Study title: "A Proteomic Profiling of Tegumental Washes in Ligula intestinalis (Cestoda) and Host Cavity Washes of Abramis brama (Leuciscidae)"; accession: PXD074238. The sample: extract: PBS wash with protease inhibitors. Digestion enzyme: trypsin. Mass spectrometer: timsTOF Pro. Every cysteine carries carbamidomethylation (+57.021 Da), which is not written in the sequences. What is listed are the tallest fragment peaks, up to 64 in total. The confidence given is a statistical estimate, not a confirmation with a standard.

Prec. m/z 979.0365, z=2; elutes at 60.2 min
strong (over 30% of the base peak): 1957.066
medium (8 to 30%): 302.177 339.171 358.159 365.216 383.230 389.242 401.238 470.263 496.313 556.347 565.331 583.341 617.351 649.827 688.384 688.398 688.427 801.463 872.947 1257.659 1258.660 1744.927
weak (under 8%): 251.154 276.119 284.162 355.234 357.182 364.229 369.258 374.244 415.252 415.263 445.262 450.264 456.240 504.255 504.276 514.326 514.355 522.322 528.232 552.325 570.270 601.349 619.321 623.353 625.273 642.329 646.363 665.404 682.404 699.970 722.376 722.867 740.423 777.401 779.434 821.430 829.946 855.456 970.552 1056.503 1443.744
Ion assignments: 389.242 -> y_3, 504.276 -> y_4, 617.351 -> y_5, 688.384 -> y_6, 801.463 -> y_7, 1257.659 -> y_11, 1443.744 -> y_13, 722.376 -> y_13++, 1744.927 -> y_16, 872.947 -> y_16++, 401.238 -> b_4, 514.326 -> b_5, 601.349 -> b_6, 383.230 -> b_4-H2O, 496.313 -> b_5-H2O, 583.341 -> b_6-H2O, 682.404 -> b_7-H2O, 1957.066 -> precursor, 358.159 -> int(IDE), 415.252 -> int(ISTL), 1258.660 -> y_11 M+1
Peptide: VISTLSVGFDHLAIDEIK [0.99]
Mods: none
Precursor mass error: +0.8 ppm
Matched intensity: 53%
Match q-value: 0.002
Neutral mass: 1956.058 Da
Stretches of unproven order: V1-I2, S3-T4, G8-H11, E16-K18